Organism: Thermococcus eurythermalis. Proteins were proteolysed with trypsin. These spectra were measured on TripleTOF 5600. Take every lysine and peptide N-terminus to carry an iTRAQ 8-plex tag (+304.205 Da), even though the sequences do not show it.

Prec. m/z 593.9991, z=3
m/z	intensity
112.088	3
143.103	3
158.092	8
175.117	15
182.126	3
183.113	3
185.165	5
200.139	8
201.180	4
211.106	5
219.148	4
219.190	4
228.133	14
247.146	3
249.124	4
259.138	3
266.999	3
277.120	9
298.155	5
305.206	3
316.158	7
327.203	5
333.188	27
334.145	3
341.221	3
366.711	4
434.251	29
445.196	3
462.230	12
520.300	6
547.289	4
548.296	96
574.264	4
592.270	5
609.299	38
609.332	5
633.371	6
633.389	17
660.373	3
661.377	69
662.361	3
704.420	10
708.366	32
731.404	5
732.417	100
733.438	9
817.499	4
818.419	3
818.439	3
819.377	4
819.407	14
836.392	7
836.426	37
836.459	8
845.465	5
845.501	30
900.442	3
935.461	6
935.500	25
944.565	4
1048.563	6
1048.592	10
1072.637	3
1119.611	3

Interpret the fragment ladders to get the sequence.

A precursor at m/z 593.9991 with charge 3+ means a neutral mass of 1778.975 Da.

y ladder, starting at 19.018 for water plus a proton, read from the C-terminus:
y1 175.117: +156.099 = R
y3 333.188: +158.071 = a gap, perhaps A + S, or G + T
y4 462.230: +129.042 = E
y5 609.299: +147.069 = F
y6 708.366: +99.067 = V
y7 836.426: +128.060 = Q
y8 935.500: +99.074 = V
y9 1048.592: +113.092 = L/I
y10 1119.611: +71.019 = A
The last y ion falls 660.37 short of MH+, which corresponds to an open gap

b series | from N-terminus | start H+ (1.007):
b1 434.251: +433.244 = E with the terminal +304.21
b2 548.296: +114.045 = N
b3 661.377: +113.081 = L/I
b4 732.417: +71.040 = A
b5 845.501: +113.084 = L/I
b6 944.565: +99.064 = V
b7 1072.637: +128.072 = Q

From these steps alone: ENLALVQVFE<gap 158.071>R. Read L as L or I.

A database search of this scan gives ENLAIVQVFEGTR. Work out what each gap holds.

158.071: GT, 158.069 by calculation
Total: 1778.983 Da calculated, 1778.975 Da from the precursor.

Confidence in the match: 99%
What each peak is: y1 at 175.12, y3 at 333.19, y4 at 462.23, y5 at 609.30, y6 at 708.37, y7 at 836.43, y8 at 935.50, y9 at 1048.59, y10 at 1119.61, b1 at 434.25, b2 at 548.30, b3 at 661.38, b4 at 732.42, b5 at 845.50, b6 at 944.57, b7 at 1072.64, y1-NH3 at 158.09, y2-NH3 at 259.14, y3-NH3 at 316.16, y4-NH3 at 445.20, y5-NH3 at 592.27, y7-H2O at 818.42, y7-NH3 at 819.41, a2 at 520.30, a3 at 633.39, a4 at 704.42, NL-CO internal at 200.14, VF-CO internal at 219.15, NL internal at 228.13, VF internal at 247.15, FE-CO internal at 249.12, FE internal at 277.12, VQV internal at 327.20, imm R-NH3 at 112.09